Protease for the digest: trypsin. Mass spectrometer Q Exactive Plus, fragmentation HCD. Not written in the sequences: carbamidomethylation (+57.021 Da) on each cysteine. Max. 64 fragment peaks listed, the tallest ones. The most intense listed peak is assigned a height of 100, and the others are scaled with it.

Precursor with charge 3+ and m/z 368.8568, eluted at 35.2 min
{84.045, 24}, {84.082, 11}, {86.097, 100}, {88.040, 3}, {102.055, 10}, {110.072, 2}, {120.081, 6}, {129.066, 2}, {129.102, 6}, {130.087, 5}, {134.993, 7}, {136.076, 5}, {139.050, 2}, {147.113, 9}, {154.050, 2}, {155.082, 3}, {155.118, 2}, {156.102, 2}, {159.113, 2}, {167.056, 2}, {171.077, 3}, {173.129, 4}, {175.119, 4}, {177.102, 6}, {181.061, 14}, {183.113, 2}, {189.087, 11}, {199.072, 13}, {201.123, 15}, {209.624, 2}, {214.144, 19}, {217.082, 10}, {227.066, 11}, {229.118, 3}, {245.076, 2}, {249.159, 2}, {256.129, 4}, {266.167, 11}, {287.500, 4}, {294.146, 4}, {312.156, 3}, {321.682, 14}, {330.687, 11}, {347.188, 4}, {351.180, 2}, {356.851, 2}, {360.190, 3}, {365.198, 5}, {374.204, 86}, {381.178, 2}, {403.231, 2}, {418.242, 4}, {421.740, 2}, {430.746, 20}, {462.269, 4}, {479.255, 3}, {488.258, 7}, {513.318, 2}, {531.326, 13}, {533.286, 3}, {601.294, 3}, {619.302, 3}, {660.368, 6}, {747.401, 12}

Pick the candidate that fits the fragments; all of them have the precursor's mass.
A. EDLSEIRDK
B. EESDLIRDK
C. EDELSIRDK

Answer A: EDLSEIRDK. The counts of b and y ions that match are 12 for A, 6 for B and 8 for C.

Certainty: almost certain, 99%
Peak labels: 86.097 = imm L/I, 374.204 = y6^2, 84.045 = imm E-18, 430.746 = y7^2, 201.123 = int LS, 321.682 = y5-18^2, 531.326 = y4, 747.401 = y6, 84.082 = imm K-17, 266.167 = y4^2, 227.066 = b2-18, 330.687 = y5^2, 217.082 = a2, 102.055 = a1, 147.113 = y1, 488.258 = y8^2, 129.102 = y1-18, 660.368 = y5, 130.087 = y1-17, 365.198 = y6-18^2, 173.129 = int LS-28, 287.500 = y7^3, 418.242 = y3, 88.040 = imm D, 229.118 = int DL, 479.255 = y8-18^2, 183.113 = int LS-18, 421.740 = y7-18^2, 245.076 = b2, 209.624 = y3^2, 513.318 = y4-18